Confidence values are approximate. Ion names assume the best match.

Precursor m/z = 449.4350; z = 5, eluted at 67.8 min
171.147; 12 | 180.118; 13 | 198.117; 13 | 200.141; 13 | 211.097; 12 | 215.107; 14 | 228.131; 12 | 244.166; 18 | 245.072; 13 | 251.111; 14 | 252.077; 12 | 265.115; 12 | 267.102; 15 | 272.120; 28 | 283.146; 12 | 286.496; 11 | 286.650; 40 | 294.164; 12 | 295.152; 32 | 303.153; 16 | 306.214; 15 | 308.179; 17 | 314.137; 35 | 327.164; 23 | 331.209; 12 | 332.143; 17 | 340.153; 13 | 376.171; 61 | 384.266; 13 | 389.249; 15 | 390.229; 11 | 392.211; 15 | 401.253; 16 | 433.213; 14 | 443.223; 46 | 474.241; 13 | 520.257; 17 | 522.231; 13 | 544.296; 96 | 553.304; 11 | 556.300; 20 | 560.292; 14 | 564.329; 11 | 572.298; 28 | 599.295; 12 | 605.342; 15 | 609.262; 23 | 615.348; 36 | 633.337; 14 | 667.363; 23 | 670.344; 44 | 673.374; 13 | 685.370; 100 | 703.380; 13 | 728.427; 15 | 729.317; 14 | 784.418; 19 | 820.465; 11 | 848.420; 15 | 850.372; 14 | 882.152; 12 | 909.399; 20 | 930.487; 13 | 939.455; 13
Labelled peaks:
244.17 → y2 +PK
615.35 → y5 +KEN
308.18 → y5^2
728.43 → y6 +I
520.26 → y12^3
376.17 → b3 +HTH
572.30 → b5 +PV
286.65 → b5^2
685.37 → b6 +L
667.36 → b6-H2O
544.30 → a5
Peptide matches:
- HTHPVLYLFYEDIKENPK [0.90]
Theoretical neutral mass: 2242.1423 Da
Error: -1.6 ppm
Backbone bonds with an ion: 6 of 17
Protein: Sulfotransferase 1A1 (Sult1a1, P17988)
Taxon: Rattus norvegicus
Residues whose order the peaks leave open: H1-H3, P4-V5, Y7-D12, K14-N16, P17-K18

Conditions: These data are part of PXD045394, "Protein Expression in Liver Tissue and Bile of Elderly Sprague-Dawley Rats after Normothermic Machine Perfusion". Species sampled: Rattus norvegicus. The study asks how donor age affects liver graft quality during normothermic ex vivo machine perfusion. Livers from 3- and 12-month-old rats were either perfused for 6 hours at 37 °C or kept in static cold storage as reference (6 per group). Liver tissue and bile after perfusion were analysed by label-free proteomics. Conditions of this sample: strain: Sprague-Dawley; material: liver tissue. Cleavage enzyme: trypsin. Data acquired on impact II.